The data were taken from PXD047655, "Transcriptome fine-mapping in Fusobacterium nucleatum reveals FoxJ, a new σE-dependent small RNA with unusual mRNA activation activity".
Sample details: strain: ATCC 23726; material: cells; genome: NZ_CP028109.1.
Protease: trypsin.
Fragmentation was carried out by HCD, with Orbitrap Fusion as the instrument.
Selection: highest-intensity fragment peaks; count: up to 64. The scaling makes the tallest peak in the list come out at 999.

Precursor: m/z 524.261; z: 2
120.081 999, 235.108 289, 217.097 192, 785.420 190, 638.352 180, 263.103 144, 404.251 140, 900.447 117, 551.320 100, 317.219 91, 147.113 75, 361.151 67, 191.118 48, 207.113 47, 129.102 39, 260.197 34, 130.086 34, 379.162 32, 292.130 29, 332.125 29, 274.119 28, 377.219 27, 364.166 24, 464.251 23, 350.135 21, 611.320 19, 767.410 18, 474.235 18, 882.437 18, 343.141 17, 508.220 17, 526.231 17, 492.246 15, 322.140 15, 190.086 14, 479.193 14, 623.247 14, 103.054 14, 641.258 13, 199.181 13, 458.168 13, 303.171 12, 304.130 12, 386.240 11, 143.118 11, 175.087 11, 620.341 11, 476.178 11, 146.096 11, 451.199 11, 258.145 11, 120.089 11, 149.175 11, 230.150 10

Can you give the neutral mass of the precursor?
1046.507 Da, calculated as (m/z − 1.00728) × 2.

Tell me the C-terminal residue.
K (lysine).

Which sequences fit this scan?
  FDFSFSGIK [99%]

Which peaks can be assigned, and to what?
147.113 is y1 | 260.197 is y2 | 317.219 is y3 | 404.251 is y4 | 551.320 is y5 | 638.352 is y6 | 785.420 is y7 | 900.447 is y8 | 263.103 is b2 | 129.102 is y1-H2O | 130.086 is y1-NH3 | 386.240 is y4-H2O | 620.341 is y6-H2O | 767.410 is y7-H2O | 882.437 is y8-H2O | 479.193 is b4-H2O | 235.108 is a2 | 258.145 is internal SGI | 274.119 is internal FSG-H2O | 292.130 is internal FSG | 304.130 is internal SFS-H2O | 322.140 is internal SFS | 332.125 is internal DFS-H2O | 350.135 is internal DFS | 379.162 is internal SFSG | 120.081 is F immonium

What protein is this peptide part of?
tRNA N6-adenosine threonylcarbamoyltransferase (tsaD, Q8RFX8), residues 204 to 212.

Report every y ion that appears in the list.
y1, y2, y3, y4, y5, y6, y7 and y8.

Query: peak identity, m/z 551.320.
The ion y5 accounts for m/z 551.320: the last 5 residues (FSGIK), charge 1+.